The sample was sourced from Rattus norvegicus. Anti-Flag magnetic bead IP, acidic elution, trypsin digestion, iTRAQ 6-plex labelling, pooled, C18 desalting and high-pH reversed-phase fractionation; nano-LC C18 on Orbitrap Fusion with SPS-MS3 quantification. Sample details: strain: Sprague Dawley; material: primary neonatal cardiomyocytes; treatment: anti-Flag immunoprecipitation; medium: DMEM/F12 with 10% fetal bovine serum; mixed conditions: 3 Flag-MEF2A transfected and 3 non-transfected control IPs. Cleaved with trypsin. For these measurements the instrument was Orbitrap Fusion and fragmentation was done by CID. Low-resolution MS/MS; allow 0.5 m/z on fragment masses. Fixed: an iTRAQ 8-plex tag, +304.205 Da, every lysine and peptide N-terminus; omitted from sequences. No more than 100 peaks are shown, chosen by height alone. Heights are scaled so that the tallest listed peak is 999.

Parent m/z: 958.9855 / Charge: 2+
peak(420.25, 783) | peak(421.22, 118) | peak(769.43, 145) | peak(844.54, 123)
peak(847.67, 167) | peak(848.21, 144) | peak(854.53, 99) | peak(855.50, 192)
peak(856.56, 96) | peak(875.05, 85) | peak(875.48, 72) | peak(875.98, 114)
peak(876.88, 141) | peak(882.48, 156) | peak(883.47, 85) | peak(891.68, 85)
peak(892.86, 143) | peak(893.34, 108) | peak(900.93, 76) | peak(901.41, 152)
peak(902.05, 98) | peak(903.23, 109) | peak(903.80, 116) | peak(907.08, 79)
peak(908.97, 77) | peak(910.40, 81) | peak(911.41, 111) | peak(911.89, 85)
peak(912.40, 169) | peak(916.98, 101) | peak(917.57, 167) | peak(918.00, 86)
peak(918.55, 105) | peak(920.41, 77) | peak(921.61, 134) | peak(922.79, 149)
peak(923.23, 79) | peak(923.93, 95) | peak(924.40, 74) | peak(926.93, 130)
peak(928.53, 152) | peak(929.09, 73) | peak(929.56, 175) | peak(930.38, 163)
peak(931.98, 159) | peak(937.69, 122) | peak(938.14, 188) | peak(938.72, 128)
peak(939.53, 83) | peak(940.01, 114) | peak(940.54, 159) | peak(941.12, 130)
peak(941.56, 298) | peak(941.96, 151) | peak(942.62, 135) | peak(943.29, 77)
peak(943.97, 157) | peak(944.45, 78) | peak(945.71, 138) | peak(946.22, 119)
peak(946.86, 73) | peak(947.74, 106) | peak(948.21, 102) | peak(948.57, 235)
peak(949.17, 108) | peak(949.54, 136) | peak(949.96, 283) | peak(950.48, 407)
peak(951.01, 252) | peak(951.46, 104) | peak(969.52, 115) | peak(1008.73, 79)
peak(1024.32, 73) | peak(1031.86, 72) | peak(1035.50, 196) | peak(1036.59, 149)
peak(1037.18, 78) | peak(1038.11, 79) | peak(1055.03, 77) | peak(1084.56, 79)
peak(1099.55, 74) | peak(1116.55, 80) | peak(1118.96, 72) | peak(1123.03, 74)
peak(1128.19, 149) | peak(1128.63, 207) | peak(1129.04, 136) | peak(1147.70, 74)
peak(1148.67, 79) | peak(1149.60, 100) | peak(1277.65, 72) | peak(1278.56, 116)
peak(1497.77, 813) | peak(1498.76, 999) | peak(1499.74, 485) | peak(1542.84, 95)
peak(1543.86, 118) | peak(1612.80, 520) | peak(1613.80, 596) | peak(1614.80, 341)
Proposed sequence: N[Deamidated]GYELSPTAAANFTR, tentative
Assignments:
y9	948.57
y10	1035.50
y11	1148.67
y12	1277.65
y14	1497.77
b1	420.25
b4	769.43
b5	882.48
b6	969.52
b8-H2O	1149.60
a5	854.53
a6	941.56
a13	1613.80
precursor-H2O 2+	950.48
b1 isotope	421.22
b5 isotope	883.47
y10 isotope	1036.59